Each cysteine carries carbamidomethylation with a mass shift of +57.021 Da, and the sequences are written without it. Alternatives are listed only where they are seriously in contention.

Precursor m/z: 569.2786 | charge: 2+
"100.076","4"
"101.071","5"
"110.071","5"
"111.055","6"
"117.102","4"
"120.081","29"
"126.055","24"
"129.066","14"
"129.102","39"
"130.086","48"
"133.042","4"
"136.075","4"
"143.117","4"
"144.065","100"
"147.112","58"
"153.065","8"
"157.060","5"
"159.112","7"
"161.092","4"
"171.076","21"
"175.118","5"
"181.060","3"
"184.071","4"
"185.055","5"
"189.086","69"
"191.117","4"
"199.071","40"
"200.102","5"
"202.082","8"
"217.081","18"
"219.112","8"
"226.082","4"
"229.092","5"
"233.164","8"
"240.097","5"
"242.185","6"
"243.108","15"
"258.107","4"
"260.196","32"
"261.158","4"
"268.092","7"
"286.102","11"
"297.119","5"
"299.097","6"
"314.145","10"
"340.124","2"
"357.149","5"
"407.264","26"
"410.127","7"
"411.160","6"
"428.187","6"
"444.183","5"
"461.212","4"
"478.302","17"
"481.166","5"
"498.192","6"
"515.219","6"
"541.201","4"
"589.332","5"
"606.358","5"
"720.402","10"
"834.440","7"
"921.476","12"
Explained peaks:
y_1 +K	147.112
y_2 +L	260.196
y_3 +F	407.264
y_4 +A	478.302
y_5 +Q	606.358
y_6 +N	720.402
y_7 +N	834.440
y_8 +S	921.476
b_2 +DT	217.081
y_1-H2O	129.102
y_1-NH3	130.086
y_2-H2O	242.185
y_5-NH3	589.332
b_2-H2O	199.071
b_3-H2O	286.102
a_2	189.086
internal SN-H2O	184.071
internal AF-CO	191.117
internal QA	200.102
internal SN	202.082
internal AF	219.112
internal NN	229.092
internal FL-CO	233.164
internal NQ	243.108
internal FL	261.158
internal NQA	314.145
internal NNQ	357.149
internal NNQA	428.187
internal SNNQ	444.183
internal NQAF	461.212
imm. Q	101.071
imm. F	120.081
Peptide candidates:
1. DTSNNQAFLK [99%]
PTMs: none
Monoisotopic mass: 1136.5462 Da
Error: -3.1 ppm
Explained intensity: 64%
Observed mass: 1136.543 Da
Stretches of unproven order: D1-T2

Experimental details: This sample is of Rattus norvegicus origin. Experimental condition: method: nanoLC-MS/MS, data-dependent acquisition, label-free. Proteolysis was carried out with trypsin.